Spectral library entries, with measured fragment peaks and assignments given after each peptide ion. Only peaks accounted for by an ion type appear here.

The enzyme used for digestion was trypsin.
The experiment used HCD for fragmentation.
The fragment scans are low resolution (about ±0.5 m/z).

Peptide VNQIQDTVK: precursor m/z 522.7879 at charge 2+
129.18:43 [y1-H2O+],
147.06:22 [y1+],
197.18:55 [b2-NH3+],
214.16:57 [b2+],
342.23:28 [b3+],
347.48:32 [y3+],
462.28:27 [y4+],
513.66:36 [p-H2O++],
590.41:94 [y5+],
703.54:100 [y6+],
814.55:30 [y7-NH3+],
831.58:80 [y7+],
945.69:35 [y8+]
Conf.: near certain

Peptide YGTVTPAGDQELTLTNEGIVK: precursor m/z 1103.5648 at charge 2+
322.23:24 [b3+],
416.22:22 [y4+],
421.32:37 [b4+],
504.36:53 [b5-H2O+],
505.48:23 [b5-H2O+ M+1],
760.70:29 [y7+],
843.08:30 [y16++],
873.74:59 [y8+],
974.78:36 [y9+],
1216.67:40 [y11+],
1344.72:30 [y12+],
1685.25:100 [y16+],
1786.22:23 [y17+]
Conf.: near certain

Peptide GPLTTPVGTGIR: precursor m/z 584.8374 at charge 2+
127.17:24 [a2+],
155.04:37 [b2+],
175.07:21 [y1+],
268.40:9 [b3+],
341.25:10 [a4+],
369.29:16 [b4+],
452.30:22 [b5-H2O+],
470.38:11 [b5+],
503.36:9 [y5+],
567.39:24 [b6+],
699.59:100 [y7+],
700.57:31 [y7+ M+1],
800.56:30 [y8+],
801.74:9 [y8+ M+1],
901.66:34 [y9+]
Conf.: near certain

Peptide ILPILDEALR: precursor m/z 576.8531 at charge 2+
199.30:42 [a2+],
227.18:12 [b2+],
288.34:11 [y2+],
359.32:12 [y3+],
464.03:98 [y8++],
488.35:16 [y4+],
603.47:33 [y5+],
716.56:75 [y6+],
717.54:20 [y6+ M+1],
829.72:49 [y7+],
926.68:100 [y8+],
927.74:20 [y8+ M+1]
Conf.: near certain

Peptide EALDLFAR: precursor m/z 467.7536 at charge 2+
120.24:32 [imm(F)],
175.20:33 [y1+],
183.10:48 [b2-H2O+],
201.26:26 [b2+],
229.24:41 [y2-NH3+],
246.17:29 [y2+],
393.14:59 [y3+],
411.27:23 [b4-H2O+],
458.90:17 [p-H2O++],
488.32:17 [y4-H2O+],
506.35:52 [y4+],
621.42:100 [y5+],
734.54:48 [y6+]
Conf.: near certain